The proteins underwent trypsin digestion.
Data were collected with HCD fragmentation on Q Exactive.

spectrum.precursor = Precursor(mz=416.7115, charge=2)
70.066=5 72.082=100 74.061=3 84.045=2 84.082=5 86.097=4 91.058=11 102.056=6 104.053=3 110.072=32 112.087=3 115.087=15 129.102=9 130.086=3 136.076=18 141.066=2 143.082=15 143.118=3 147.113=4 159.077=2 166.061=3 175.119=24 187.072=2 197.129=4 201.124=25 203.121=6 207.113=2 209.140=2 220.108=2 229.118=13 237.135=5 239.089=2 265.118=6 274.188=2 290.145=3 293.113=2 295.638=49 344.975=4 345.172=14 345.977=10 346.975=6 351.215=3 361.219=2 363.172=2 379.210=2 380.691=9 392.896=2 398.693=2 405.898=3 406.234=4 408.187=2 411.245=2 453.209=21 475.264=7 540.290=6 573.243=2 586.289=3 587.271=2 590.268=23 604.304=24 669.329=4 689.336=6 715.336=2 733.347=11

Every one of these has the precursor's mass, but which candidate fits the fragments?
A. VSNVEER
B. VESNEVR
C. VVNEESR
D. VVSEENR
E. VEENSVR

E (VEENSVR). b and y ions matched to peaks: 2 for A, 5 for B, 2 for C, 2 for D and 7 for E.

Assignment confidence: firm
Peak identities: 175.119 y1 +R; 274.188 y2 +V; 361.219 y3 +S; 475.264 y4 +N; 604.304 y5 +E; 733.347 y6 +E; 229.118 b2 +VE; 586.289 y5-H2O; 715.336 y6-H2O; 201.124 a2; 72.082 Imm-V; 84.045 Imm-E-H2O; 102.056 Imm-E; 112.087 Imm-R-NH3
Probable second peptide in the scan: AAVHYDR (2+, m/z 416.21): 143.082 b2; 290.145 y2; 379.210 b4; 453.209 y3; 590.268 y4; 689.336 y5